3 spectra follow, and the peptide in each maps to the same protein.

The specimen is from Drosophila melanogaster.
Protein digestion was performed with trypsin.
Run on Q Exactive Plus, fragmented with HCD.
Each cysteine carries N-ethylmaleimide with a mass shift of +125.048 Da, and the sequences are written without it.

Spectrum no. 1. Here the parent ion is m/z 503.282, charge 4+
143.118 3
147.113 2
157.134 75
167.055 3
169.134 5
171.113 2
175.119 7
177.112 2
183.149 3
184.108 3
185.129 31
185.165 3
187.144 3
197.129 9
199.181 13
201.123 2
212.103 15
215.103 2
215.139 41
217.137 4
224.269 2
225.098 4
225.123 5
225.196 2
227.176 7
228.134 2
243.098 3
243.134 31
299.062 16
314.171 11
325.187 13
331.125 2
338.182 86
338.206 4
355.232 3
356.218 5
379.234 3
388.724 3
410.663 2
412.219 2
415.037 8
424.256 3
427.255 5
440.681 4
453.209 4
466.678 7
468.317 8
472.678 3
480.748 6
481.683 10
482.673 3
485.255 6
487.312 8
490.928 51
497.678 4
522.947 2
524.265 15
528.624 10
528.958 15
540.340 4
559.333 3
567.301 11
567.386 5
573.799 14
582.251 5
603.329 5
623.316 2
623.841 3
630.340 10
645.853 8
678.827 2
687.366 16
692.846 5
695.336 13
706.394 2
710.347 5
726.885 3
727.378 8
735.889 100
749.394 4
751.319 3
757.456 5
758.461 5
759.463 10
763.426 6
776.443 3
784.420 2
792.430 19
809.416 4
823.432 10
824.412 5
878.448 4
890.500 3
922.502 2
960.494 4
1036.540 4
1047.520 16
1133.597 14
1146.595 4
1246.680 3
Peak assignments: {"y12++": 735.889, "y2": 338.182, "a2": 157.134, "y12+++": 490.928, "int. LE-CO": 215.139, "b2": 185.129, "int. LE": 243.134, "y13++": 792.430, "y11++": 687.366, "y8": 1047.520, "int. PN": 212.103, "y13+++ iso1": 528.958, "y8++": 524.265, "y9++": 573.799, "y5": 695.336, "int. LPN": 325.187, "int. IL-CO": 199.181, "b3": 314.171, "y6": 823.432, "y13+++": 528.624, "y10++": 630.340, "y12-NH3++": 727.378, "y1": 175.119, "int. IL": 227.176, "y7++": 480.748, "b4": 427.255, "int. LE-H2O": 225.123, "y4": 582.251, "int. LEI": 356.218, "y9": 1146.595, "int. SH": 225.098, "y3": 453.209, "int. LEI-H2O": 338.206, "y7": 960.494, "b5": 540.340, "y12-H2O++": 726.885, "int. PNLV": 424.256, "int. PN-CO": 184.108, "int. NL": 228.134, "y6++": 412.219}
Peptide candidates:
1) ALEILPNLVSHKIEDYR (confidence 99%)

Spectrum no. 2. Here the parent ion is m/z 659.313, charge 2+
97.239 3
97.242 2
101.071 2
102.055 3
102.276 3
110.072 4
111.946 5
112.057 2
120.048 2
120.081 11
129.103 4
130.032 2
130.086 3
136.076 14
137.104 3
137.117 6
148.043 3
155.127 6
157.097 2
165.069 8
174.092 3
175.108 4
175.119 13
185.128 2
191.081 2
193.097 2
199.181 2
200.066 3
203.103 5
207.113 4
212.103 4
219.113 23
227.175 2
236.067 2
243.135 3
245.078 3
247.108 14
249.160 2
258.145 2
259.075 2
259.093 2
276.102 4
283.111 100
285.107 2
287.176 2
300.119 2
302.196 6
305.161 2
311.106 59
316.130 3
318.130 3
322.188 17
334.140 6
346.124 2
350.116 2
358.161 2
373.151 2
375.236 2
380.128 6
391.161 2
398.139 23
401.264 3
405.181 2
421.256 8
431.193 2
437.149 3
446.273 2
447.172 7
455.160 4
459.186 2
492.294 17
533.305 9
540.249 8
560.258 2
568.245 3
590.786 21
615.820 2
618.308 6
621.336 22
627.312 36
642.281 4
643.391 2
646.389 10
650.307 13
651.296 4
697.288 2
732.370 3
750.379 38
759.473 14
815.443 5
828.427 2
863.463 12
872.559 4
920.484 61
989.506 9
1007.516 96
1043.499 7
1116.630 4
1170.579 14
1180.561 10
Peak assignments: {"a2": 283.111, "y9": 1007.516, "y8": 920.484, "b2": 311.106, "y6": 750.379, "precursor-CH4SO++": 627.312, "b3": 398.139, "y5": 621.336, "y2": 322.188, "y4": 492.294, "immonium Y": 136.076, "y10": 1170.579, "b2-CH4SO": 247.108, "y1": 175.119, "precursor-H2O++": 650.307, "y7": 863.463, "immonium F": 120.081, "y9-H2O": 989.506, "y3": 421.256, "a5": 540.249, "b3-H2O": 380.128, "b3-CH4SO": 334.140, "b4": 455.160, "int. LE": 243.135, "y6-H2O": 732.370, "b5": 568.245, "b4-H2O": 437.149, "immonium E": 102.055, "int. EE": 259.093, "a1": 120.048, "b4-CH4SO": 391.161, "b6": 697.288, "y2-NH3": 305.161, "int. SGL": 258.145}
Peptide candidates:
1) M(ox)YSGLEEAVFR (confidence 99%)

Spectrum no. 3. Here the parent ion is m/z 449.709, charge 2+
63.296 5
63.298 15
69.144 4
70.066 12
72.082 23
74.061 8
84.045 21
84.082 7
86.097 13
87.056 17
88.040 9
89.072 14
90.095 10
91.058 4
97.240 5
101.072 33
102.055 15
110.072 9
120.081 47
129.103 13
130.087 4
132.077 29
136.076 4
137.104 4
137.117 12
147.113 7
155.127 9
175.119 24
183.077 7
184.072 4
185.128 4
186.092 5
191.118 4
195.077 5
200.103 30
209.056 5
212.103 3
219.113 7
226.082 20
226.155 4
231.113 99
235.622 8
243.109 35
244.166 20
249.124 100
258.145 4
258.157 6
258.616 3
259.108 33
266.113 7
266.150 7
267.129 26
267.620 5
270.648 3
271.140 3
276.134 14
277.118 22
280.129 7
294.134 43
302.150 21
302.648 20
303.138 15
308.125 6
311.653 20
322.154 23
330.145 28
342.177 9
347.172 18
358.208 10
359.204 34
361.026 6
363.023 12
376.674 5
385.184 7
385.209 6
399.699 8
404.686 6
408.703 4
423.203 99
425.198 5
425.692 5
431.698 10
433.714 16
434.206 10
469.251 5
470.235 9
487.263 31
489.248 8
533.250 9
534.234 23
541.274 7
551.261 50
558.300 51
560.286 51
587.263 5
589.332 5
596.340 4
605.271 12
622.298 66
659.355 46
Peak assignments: {"a2": 249.124, "y3": 423.203, "y5": 622.298, "y5-CH4SO": 558.300, "y4": 551.261, "immonium F": 120.081, "y3-CH4SO": 359.204, "b2-H2O": 259.108, "immonium Q": 101.072, "y4-CH4SO": 487.263, "b3-H2O": 330.145, "y4-H2O++": 267.129, "y1": 175.119, "y2": 322.154, "y4-NH3": 534.234, "b2": 277.118, "immonium E-H2O": 84.045, "y5++": 311.653, "y5-H2O++": 302.648, "int. FAQ": 347.172, "a1": 102.055, "y5-NH3++": 303.138, "y4++": 276.134, "y5-NH3": 605.271, "y4-H2O": 533.250, "immonium T": 74.061, "y6++": 385.184, "y2-CH4SO": 258.157, "y4-NH3++": 267.620, "y6-NH3++": 376.674}
Peptide candidates:
1) EFAQTM(ox)R (confidence 99%)

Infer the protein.
T-complex protein 1 subunit theta (CCT8, Q7K3J0).

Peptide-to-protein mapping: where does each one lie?
MYSGLEEAVFR (21-31), EFAQTMR (38-44), ALEILPNLVSHKIEDYR (139-155).

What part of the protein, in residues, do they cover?
Residue count: 35 covered of 546 total (6%).